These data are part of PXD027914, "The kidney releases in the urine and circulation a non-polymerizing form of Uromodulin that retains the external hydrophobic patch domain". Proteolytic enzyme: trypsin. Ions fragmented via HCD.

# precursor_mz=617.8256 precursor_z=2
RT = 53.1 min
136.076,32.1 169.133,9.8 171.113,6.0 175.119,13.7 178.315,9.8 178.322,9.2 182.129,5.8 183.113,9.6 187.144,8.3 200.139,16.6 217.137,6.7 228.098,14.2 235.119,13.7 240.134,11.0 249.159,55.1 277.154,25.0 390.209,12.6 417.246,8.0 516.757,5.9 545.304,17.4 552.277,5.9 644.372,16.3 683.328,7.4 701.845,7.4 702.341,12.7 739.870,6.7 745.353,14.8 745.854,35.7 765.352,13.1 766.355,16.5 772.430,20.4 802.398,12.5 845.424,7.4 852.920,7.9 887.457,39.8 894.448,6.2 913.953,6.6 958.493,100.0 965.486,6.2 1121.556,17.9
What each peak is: 175.119 -> y(1), 417.246 -> y(3), 545.304 -> y(4), 644.372 -> y(5), 772.430 -> y(6), 887.457 -> y(7), 958.493 -> y(8), 1121.556 -> y(9), 277.154 -> b(2), 552.277 -> y(9)-H2O²⁺, 249.159 -> a(2), 136.076 -> Imm-Y
Candidate peptides:
1. LYADQVQLER - 99%
Modifications: none; Calculated mass: 1233.6354 Da; Precursor error: +1.0 ppm; Share of listed intensity explained: 54%; Backbone bonds with an ion: 8 of 9; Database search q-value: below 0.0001; Measured neutral mass: 1233.637 Da